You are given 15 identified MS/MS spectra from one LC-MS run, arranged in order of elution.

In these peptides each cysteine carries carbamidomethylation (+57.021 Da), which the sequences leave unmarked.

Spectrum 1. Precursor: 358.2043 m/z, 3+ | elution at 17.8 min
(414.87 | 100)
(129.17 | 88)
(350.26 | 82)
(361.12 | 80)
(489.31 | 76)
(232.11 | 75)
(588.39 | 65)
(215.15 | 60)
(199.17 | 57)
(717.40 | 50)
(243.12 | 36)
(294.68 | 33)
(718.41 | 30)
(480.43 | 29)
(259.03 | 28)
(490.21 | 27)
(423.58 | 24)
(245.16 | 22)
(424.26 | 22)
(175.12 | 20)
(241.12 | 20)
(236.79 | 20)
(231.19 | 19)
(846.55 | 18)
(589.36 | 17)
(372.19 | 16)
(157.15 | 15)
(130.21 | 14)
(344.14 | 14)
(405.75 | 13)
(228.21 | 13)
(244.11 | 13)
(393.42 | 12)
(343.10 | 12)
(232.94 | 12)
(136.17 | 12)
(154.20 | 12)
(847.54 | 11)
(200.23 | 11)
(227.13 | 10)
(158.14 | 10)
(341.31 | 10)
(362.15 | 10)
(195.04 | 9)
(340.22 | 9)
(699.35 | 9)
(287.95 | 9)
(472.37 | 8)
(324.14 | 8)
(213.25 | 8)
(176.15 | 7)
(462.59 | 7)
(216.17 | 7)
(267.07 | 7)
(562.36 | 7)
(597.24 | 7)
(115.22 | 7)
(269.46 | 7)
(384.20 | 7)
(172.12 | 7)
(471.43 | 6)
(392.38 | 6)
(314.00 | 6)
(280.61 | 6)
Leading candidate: IIEEVKEGR
Chance of being right: 99%
Peak annotations:
- y_1-H2O, 157.15
- y_1, 175.12
- a_2, 199.17
- y_2-NH3, 215.15
- b_2, 227.13
- y_2, 232.11
- b_4²⁺, 243.12
- y_4²⁺, 245.16
- y_5²⁺, 294.68
- y_3-NH3, 344.14
- y_3, 361.12
- y_3 iso1, 362.15
- y_7²⁺, 423.58
- y_8²⁺, 480.43
- y_4, 489.31
- y_4 iso1, 490.21
- y_5, 588.39
- y_5 iso1, 589.36
- y_6-H2O, 699.35
- y_6, 717.40
- y_6 iso1, 718.41
- y_7, 846.55
- y_7 iso1, 847.54

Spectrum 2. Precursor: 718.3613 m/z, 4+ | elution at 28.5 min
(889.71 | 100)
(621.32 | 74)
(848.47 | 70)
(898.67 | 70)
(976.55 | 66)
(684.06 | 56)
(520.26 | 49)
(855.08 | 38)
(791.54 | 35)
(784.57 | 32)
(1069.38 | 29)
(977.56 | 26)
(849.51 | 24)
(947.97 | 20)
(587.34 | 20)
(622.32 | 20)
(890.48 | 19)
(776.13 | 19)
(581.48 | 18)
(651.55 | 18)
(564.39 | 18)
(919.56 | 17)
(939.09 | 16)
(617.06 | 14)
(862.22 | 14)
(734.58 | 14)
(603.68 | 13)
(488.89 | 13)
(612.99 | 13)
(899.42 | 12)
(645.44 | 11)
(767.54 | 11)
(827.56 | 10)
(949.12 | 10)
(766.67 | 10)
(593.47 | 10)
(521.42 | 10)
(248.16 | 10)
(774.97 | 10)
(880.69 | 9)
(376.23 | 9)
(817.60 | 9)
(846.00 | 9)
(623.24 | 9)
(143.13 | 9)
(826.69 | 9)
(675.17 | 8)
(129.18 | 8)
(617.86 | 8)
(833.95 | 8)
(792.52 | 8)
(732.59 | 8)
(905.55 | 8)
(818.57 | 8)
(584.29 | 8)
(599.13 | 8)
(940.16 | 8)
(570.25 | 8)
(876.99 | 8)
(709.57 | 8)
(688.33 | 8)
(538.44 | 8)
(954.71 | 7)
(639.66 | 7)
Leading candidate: AASPSPAKDRNEAAPSTGSVGAGGLTGSGATK
Chance of being right: 99%
Peak annotations:
- y_1-H2O, 129.18
- b_2, 143.13
- y_2, 248.16
- y_4, 376.23
- y_12²⁺, 488.89
- y_6, 520.26
- y_6 iso1, 521.42
- y_13²⁺, 538.44
- b_12²⁺, 612.99
- y_7, 621.32
- y_7 iso1, 622.32
- b_14²⁺, 684.06
- b_15²⁺, 732.59
- y_8, 734.58
- b_16²⁺, 776.13
- b_26³⁺, 784.57
- y_9, 791.54
- y_9 iso1, 792.52
- b_17-H2O²⁺, 817.60
- y_10, 848.47
- y_10 iso1, 849.51
- b_18²⁺, 855.08
- b_19-H2O²⁺, 889.71
- b_19²⁺, 898.67
- y_11, 919.56
- b_20-H2O²⁺, 939.09
- b_20²⁺, 947.97
- y_12, 976.55
- y_12 iso1, 977.56
- b_24²⁺, 1069.38

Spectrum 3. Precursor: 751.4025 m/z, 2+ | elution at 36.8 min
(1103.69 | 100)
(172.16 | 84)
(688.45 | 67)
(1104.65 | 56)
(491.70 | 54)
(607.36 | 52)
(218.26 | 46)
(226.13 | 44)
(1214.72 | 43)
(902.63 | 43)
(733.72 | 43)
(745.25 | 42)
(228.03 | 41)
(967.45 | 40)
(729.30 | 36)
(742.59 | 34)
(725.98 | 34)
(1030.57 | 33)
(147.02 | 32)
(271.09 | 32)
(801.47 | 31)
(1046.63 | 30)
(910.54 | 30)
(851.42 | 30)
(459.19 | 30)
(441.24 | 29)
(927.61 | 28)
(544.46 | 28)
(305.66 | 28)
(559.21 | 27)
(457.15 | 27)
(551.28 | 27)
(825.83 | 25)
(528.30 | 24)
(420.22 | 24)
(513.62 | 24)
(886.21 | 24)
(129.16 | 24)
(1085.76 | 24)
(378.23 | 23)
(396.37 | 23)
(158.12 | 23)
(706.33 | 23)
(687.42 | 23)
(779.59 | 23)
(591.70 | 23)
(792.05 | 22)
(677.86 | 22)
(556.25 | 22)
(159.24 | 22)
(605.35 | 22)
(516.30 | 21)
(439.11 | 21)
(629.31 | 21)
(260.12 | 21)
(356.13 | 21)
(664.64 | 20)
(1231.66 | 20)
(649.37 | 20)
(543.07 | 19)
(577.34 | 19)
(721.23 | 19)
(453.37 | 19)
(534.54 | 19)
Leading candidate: GNVQGGSTLTQQLAK
Chance of being right: 99%
Peak annotations:
- y_1-H2O, 129.16
- y_1, 147.02
- b_2, 172.16
- y_2, 218.26
- b_3, 271.09
- b_5-NH3, 439.11
- y_4-H2O, 441.24
- y_4, 459.19
- y_6, 688.45
- parent-H2O²⁺, 742.59
- y_7, 801.47
- y_8, 902.63
- y_10, 1046.63
- y_11, 1103.69
- y_11 iso1, 1104.65
- y_12, 1231.66

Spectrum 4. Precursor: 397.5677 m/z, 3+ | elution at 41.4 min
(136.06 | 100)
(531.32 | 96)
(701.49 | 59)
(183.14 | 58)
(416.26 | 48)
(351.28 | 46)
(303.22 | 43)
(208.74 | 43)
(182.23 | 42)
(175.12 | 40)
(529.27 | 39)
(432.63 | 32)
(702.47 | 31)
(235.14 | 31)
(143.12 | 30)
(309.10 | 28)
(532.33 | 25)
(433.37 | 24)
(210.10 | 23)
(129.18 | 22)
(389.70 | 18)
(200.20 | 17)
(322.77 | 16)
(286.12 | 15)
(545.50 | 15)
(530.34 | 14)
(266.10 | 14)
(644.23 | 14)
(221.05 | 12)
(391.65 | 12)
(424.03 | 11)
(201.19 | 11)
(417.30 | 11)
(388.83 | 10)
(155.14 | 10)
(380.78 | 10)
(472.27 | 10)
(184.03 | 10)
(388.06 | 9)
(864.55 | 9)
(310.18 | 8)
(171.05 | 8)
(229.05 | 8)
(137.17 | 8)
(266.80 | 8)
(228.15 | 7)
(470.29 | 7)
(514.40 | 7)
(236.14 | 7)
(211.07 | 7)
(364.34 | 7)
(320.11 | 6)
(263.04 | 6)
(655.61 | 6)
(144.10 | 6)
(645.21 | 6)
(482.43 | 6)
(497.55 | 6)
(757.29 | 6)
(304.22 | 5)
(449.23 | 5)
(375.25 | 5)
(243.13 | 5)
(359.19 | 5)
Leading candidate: QVVYGIDIKR
Chance of being right: 99%
Peak annotations:
- Imm-Y, 136.06
- y_1, 175.12
- a_2, 200.20
- y_3²⁺, 208.74
- b_2-H2O, 210.10
- b_2, 228.15
- y_2, 303.22
- b_3-H2O, 309.10
- y_5²⁺, 322.77
- y_6²⁺, 351.28
- b_7²⁺, 388.06
- parent-H2O³⁺, 391.65
- y_3, 416.26
- y_3 iso1, 417.30
- y_7²⁺, 432.63
- b_4-H2O, 472.27
- y_8²⁺, 482.43
- b_5-H2O, 529.27
- b_5-H2O iso1, 530.34
- y_4, 531.32
- y_4 iso1, 532.33
- y_6, 701.49
- y_6 iso1, 702.47
- b_7-H2O, 757.29
- y_7, 864.55

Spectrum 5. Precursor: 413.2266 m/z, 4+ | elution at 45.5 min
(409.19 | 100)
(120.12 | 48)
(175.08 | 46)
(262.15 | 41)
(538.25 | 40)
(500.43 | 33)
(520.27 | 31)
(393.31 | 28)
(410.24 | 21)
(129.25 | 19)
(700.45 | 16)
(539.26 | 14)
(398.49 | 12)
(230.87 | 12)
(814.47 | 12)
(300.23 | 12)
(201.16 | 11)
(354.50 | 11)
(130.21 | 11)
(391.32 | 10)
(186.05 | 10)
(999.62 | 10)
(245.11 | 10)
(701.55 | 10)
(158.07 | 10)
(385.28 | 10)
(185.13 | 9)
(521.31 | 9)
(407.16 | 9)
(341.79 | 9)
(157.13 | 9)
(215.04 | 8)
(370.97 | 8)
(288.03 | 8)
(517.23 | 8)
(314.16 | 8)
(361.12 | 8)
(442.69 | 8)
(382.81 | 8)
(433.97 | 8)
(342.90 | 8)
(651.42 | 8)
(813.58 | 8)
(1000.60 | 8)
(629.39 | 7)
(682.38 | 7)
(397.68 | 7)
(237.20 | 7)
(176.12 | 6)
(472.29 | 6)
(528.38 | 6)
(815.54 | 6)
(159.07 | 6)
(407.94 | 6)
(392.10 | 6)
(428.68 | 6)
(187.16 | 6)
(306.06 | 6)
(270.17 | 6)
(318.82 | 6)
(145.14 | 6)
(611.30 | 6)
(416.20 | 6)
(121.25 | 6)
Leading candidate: GKKVDTALADLEFSR
Chance of being right: 99%
Peak annotations:
- Imm-F, 120.12
- y_1-H2O, 157.13
- y_1, 175.08
- b_2, 186.05
- y_2-NH3, 245.11
- y_2, 262.15
- b_3, 314.16
- b_7-H2O²⁺, 341.79
- a_4, 385.28
- b_8²⁺, 407.16
- y_3, 409.19
- y_3 iso1, 410.24
- b_9²⁺, 442.69
- b_10²⁺, 500.43
- y_4-H2O, 520.27
- y_4-H2O iso1, 521.31
- b_5, 528.38
- y_4, 538.25
- y_4 iso1, 539.26
- b_6-H2O, 611.30
- b_6, 629.39
- y_5, 651.42
- b_7-H2O, 682.38
- b_7, 700.45
- b_8, 813.58
- b_10, 999.62
- b_10 iso1, 1000.60

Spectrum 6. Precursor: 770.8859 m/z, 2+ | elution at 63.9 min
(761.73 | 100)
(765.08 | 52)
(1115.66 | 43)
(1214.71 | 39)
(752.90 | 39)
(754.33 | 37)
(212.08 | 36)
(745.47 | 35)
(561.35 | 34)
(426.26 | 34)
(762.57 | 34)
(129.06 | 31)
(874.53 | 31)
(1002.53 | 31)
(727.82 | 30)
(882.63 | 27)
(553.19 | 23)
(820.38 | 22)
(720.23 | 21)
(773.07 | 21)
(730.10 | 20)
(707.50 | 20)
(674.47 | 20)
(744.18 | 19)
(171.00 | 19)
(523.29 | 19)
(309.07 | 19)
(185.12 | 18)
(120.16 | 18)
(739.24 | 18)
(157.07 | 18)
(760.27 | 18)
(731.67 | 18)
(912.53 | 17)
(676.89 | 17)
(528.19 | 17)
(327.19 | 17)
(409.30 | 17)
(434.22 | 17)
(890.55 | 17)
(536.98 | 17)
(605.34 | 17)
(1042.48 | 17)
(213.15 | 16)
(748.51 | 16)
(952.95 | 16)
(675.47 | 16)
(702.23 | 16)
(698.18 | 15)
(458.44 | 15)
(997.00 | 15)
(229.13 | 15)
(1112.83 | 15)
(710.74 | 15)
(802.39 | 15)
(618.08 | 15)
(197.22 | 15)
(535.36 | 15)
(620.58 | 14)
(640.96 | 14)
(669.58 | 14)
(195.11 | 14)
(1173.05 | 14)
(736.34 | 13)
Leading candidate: NPDVLQEAIAEGER
Chance of being right: 99%
Peak annotations:
- b_2-NH3, 195.11
- b_2, 212.08
- b_3, 327.19
- b_4-NH3, 409.30
- b_4, 426.26
- y_5, 561.35
- y_6, 674.47
- y_7, 745.47
- parent-H2O²⁺, 761.73
- y_8, 874.53
- y_9, 1002.53
- y_10, 1115.66
- y_11, 1214.71

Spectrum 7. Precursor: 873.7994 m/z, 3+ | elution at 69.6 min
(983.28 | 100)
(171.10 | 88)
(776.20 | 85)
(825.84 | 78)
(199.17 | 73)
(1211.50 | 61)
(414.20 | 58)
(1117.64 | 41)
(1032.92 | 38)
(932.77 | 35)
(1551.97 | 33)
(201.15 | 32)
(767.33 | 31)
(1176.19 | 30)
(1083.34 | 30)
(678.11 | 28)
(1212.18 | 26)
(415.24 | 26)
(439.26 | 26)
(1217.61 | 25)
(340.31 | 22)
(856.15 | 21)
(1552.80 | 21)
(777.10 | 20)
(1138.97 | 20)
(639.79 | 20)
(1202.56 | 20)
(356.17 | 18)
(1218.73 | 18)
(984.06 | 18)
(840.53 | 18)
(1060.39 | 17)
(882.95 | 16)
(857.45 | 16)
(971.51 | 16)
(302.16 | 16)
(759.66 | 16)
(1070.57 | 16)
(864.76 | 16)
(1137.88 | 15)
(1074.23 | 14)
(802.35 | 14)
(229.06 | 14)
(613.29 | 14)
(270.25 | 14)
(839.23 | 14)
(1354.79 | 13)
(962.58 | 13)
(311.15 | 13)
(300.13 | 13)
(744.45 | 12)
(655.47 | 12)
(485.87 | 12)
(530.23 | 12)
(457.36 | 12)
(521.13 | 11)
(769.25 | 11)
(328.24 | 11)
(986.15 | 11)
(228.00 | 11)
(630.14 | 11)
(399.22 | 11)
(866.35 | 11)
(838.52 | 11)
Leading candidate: VVAGQTVTVDVPVHFVNEDQAPGIK
Chance of being right: 99%
Peak annotations:
- a_2, 171.10
- b_2, 199.17
- b_3, 270.25
- y_3-NH3, 300.13
- y_4, 414.20
- y_6, 613.29
- b_7, 655.47
- y_12²⁺, 678.11
- y_14²⁺, 776.20
- y_15²⁺, 825.84
- b_9-NH3, 838.52
- y_8, 857.45
- y_16²⁺, 882.95
- y_17²⁺, 932.77
- y_9, 971.51
- y_18²⁺, 983.28
- y_19²⁺, 1032.92
- y_10, 1070.57
- y_20-H2O²⁺, 1074.23
- y_20²⁺, 1083.34
- y_23²⁺, 1211.50
- y_11, 1217.61
- y_11 iso1, 1218.73
- y_12, 1354.79

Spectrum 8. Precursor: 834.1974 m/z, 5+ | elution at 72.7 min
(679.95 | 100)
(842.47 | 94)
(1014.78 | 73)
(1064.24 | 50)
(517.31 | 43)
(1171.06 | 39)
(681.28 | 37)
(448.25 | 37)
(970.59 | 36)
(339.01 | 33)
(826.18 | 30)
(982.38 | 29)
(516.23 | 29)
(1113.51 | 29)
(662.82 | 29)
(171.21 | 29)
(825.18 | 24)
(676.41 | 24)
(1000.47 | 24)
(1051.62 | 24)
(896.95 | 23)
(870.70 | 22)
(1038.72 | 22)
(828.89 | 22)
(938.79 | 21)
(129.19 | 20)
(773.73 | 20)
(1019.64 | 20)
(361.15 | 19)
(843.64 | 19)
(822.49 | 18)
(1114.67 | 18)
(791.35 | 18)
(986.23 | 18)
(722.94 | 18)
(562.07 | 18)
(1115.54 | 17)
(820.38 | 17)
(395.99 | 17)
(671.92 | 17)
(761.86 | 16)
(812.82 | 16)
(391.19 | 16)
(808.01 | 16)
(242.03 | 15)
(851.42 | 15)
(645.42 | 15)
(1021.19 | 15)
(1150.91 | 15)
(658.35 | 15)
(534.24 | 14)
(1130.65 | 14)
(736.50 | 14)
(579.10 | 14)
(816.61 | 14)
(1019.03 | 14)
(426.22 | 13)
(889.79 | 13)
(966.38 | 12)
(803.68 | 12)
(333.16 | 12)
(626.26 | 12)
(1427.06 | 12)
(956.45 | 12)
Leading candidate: LGAFDYLAKPADADEIHGTLMAQPGERADPPENPMSADR
Chance of being right: 90%
Peak annotations:
- b_2, 171.21
- b_3, 242.03
- y_6²⁺, 339.01
- y_3, 361.15
- y_7²⁺, 395.99
- y_4, 448.25
- y_5, 579.10
- b_19³⁺, 662.82
- y_6, 676.41
- y_21³⁺ or b_22-H2O³⁺, 761.86
- b_8, 851.42
- b_29³⁺, 1019.03
- y_10, 1113.51
- y_10 iso1, 1114.67
- b_11-NH3, 1130.65

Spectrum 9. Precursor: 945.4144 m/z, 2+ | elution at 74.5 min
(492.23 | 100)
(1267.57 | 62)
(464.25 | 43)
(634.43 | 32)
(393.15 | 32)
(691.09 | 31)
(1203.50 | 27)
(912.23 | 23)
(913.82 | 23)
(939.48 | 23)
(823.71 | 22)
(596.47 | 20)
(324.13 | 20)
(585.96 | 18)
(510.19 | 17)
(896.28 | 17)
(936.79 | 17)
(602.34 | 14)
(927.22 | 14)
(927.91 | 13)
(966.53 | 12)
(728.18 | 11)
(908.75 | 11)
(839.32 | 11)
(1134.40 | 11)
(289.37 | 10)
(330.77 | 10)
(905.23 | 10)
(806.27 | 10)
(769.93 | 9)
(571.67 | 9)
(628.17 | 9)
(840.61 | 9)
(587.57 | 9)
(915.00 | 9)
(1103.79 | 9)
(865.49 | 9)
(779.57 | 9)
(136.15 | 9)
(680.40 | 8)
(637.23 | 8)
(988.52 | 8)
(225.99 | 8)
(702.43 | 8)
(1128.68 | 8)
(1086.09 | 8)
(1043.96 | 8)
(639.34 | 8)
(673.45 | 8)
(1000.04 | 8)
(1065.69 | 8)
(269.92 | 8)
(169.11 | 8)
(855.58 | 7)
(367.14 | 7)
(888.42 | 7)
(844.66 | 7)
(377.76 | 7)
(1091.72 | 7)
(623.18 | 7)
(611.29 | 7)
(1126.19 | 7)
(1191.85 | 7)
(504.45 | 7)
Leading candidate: (-17.03)-QDPSVIPVM(+15.99)CCDTVNR
Chance of being right: 90%
Peak annotations:
- y_2, 289.37
- b_3, 324.13
- b_4-H2O, 393.15
- b_5-H2O, 492.23
- b_5, 510.19
- y_9²⁺, 585.96
- b_6, 623.18
- y_10²⁺, 634.43
- y_11²⁺, 691.09
- b_7-H2O, 702.43
- b_9, 966.53
- y_10, 1267.57

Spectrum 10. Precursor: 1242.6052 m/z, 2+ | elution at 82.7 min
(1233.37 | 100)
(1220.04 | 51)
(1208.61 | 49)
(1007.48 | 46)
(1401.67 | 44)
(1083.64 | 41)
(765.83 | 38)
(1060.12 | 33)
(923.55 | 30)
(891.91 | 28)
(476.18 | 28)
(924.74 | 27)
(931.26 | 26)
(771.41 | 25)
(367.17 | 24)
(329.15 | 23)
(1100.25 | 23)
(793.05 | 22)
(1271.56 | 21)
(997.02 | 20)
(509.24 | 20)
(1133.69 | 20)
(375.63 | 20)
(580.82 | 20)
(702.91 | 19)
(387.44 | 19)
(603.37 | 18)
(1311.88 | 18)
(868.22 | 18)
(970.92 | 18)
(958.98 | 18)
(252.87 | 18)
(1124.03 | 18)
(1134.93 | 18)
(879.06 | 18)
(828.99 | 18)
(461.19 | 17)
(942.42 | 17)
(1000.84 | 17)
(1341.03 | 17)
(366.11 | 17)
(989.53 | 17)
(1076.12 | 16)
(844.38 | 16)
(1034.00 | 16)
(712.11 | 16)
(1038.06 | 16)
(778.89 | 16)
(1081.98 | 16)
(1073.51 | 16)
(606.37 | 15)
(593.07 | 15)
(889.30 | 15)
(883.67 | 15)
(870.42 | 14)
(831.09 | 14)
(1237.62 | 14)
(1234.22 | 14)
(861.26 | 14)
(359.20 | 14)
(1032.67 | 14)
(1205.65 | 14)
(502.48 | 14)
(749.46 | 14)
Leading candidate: VADAFVVHEDGPNPIGMAVFGADR
Chance of being right: 90%
Peak annotations:
- a_4, 329.15
- b_6, 603.37
- y_9, 923.55
- b_10, 1083.64
- y_21²⁺, 1100.25
- y_11, 1133.69
- parent-H2O²⁺, 1233.37
- b_12, 1237.62
- y_14, 1401.67

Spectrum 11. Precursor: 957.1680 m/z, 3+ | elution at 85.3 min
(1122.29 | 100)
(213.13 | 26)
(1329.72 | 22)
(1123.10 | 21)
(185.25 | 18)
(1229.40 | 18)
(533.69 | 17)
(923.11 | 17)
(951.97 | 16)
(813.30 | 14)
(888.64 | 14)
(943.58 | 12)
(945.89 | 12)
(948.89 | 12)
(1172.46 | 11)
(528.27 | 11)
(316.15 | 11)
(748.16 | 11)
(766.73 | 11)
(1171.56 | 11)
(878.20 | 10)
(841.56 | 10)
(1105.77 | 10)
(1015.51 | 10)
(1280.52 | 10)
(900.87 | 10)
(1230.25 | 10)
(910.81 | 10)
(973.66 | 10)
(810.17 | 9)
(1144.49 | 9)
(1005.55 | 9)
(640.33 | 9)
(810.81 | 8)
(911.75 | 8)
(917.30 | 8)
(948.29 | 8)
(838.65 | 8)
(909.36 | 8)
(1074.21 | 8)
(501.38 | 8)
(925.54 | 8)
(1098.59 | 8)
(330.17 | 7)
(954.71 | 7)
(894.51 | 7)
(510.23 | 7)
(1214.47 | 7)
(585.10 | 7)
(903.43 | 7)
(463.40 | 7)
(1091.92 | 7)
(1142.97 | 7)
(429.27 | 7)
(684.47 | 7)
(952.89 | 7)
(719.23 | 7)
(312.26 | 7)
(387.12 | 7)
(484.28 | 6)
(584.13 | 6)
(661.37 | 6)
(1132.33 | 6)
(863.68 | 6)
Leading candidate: IVVTDVPEAVAGADRVVLPGVGAYADCR
Chance of being right: 90%
Peak annotations:
- a_2, 185.25
- b_2, 213.13
- b_3, 312.26
- b_5-H2O, 510.23
- b_5, 528.27
- y_5, 684.47
- y_14²⁺, 766.73
- y_17²⁺, 888.64
- b_19²⁺, 951.97
- y_19²⁺, 973.66
- b_10-H2O, 1005.55
- y_22²⁺, 1122.29
- y_23²⁺, 1171.56
- y_24²⁺, 1229.40

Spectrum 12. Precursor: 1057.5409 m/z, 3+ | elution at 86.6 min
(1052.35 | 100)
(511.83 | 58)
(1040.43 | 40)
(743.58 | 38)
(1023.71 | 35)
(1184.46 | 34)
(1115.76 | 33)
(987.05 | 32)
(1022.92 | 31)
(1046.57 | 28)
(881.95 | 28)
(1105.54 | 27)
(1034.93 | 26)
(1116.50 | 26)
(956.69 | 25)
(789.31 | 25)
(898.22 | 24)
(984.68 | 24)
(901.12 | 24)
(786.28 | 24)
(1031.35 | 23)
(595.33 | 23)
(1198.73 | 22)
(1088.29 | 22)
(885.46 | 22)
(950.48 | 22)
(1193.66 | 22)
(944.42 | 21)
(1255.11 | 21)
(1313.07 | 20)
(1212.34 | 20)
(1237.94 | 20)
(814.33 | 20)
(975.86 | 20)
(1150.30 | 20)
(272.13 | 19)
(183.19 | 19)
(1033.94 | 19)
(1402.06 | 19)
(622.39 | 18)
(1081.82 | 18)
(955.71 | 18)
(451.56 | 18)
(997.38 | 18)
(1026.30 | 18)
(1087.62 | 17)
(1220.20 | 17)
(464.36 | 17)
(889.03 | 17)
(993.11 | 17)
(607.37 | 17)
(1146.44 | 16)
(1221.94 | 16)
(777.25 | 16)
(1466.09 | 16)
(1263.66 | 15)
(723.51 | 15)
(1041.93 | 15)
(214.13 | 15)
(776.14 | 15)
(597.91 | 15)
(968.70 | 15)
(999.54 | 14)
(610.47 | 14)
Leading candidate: TIGEFNAAHGPEAIGLTDLAAVHWNLEAPR
Chance of being right: 90%
Peak annotations:
- y_2 or b_3, 272.13
- y_8²⁺, 511.83
- b_8-H2O, 786.28
- y_16²⁺, 881.95
- y_7, 885.46
- b_18-H2O²⁺, 889.03
- b_18²⁺, 898.22
- y_21²⁺, 1115.76
- y_22²⁺, 1184.46
- y_24²⁺, 1255.11
- y_11, 1263.66

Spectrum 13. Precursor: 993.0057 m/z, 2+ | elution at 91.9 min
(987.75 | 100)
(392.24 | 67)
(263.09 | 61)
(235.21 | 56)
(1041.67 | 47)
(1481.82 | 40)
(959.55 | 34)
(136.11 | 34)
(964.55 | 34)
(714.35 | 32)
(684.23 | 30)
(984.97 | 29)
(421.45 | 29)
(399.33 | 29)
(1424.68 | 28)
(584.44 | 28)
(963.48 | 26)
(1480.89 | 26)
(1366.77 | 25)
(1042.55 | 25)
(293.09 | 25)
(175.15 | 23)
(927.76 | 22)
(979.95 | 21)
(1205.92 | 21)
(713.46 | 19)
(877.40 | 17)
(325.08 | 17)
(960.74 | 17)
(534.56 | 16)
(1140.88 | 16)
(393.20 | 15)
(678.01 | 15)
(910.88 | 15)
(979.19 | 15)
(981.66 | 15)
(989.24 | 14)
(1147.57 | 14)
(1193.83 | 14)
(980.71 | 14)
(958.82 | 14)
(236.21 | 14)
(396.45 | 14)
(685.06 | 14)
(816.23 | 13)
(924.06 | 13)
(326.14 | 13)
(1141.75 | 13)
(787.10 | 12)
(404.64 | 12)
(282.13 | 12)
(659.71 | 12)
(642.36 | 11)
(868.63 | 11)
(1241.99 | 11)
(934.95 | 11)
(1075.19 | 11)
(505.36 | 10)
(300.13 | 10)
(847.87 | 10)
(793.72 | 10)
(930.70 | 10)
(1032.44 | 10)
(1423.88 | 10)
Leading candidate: VYELGGPEVNTLEYFVR
Chance of being right: 99%
Peak annotations:
- Imm-Y, 136.11
- y_1, 175.15
- a_2, 235.21
- b_2, 263.09
- b_3, 392.24
- b_3 iso1, 393.20
- y_3, 421.45
- b_4, 505.36
- y_4, 584.44
- y_11²⁺, 684.23
- y_5, 713.46
- y_7, 927.76
- y_8, 1041.67
- y_8 iso1, 1042.55
- y_9, 1140.88
- y_11, 1366.77
- y_12, 1423.88
- y_13, 1480.89

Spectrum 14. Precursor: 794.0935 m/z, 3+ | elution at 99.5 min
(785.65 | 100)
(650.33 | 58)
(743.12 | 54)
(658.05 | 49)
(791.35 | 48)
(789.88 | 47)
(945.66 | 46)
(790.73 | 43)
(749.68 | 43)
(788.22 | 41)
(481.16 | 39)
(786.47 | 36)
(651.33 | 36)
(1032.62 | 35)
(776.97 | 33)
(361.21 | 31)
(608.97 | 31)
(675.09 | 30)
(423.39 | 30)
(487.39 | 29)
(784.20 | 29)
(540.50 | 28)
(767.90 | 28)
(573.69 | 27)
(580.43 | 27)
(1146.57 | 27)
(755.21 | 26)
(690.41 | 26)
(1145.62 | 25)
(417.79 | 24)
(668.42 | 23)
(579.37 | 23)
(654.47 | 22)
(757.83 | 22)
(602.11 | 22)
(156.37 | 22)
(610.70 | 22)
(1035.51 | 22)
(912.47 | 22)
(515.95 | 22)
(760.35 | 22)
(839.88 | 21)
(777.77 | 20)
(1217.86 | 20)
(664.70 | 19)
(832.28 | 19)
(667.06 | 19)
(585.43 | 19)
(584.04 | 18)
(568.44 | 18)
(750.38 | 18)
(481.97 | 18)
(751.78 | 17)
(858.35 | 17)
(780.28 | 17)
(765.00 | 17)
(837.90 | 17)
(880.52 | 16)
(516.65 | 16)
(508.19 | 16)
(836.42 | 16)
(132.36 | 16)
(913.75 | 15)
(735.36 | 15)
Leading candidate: NRTDVLYVALAEGTQVAGVFTR
Chance of being right: 99%
Peak annotations:
- y_3, 423.39
- b_4, 487.39
- b_5-H2O, 568.44
- b_10²⁺, 573.69
- y_5, 579.37
- b_11²⁺, 608.97
- y_6, 650.33
- b_12-H2O²⁺, 664.70
- y_13²⁺, 675.09
- y_7, 749.68
- y_15²⁺, 760.35
- parent-H2O³⁺, 788.22
- b_9, 1032.62
- y_10, 1035.51
- b_10, 1145.62

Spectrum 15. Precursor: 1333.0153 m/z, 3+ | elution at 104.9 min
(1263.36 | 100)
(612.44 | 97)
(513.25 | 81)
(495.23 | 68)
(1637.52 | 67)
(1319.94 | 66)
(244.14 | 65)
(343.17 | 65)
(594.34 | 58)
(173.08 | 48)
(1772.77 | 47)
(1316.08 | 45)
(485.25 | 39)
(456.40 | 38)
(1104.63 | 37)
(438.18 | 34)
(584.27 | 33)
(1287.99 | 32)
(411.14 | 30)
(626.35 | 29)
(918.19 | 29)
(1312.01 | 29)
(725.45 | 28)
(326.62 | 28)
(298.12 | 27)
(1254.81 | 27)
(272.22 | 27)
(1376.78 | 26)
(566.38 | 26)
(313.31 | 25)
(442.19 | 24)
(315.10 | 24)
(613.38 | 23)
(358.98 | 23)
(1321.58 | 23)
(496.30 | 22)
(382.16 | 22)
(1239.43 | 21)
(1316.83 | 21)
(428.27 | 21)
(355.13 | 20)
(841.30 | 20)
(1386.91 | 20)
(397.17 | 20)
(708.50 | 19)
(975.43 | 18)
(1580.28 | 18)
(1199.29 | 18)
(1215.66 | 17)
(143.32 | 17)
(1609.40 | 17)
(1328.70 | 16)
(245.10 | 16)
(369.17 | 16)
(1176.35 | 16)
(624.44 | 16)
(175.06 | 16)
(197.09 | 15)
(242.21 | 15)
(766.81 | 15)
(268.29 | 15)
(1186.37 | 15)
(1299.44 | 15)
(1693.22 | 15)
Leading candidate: TAAVLGVIGGSGVYDLPGLEDVREEAITSPWGEPSDALR
Chance of being right: 90%
Peak annotations:
- b_2, 173.08
- y_1, 175.06
- b_3, 244.14
- b_4, 343.17
- a_5, 428.27
- b_5-H2O, 438.18
- b_5, 456.40
- b_6, 513.25
- b_7-H2O, 594.34
- b_7, 612.44
- b_7 iso1, 613.38
- b_8, 725.45
- y_25³⁺, 918.19
- y_38³⁺, 1299.44
- y_25²⁺, 1376.78
- y_32²⁺, 1693.22

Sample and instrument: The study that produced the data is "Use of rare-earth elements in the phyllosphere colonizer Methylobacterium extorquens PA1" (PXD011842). Sample species: Methylorubrum extorquens PA1. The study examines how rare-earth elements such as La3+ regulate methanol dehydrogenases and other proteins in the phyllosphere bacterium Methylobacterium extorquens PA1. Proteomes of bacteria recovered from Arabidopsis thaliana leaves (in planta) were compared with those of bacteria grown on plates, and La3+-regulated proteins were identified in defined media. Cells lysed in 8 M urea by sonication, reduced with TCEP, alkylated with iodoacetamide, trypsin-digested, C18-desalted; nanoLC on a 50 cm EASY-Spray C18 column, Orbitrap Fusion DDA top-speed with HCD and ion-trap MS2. The proteins underwent trypsin digestion. MS instrument: Orbitrap Fusion | fragmentation: HCD. Fragments were measured at unit resolution, so match them within 0.5 m/z.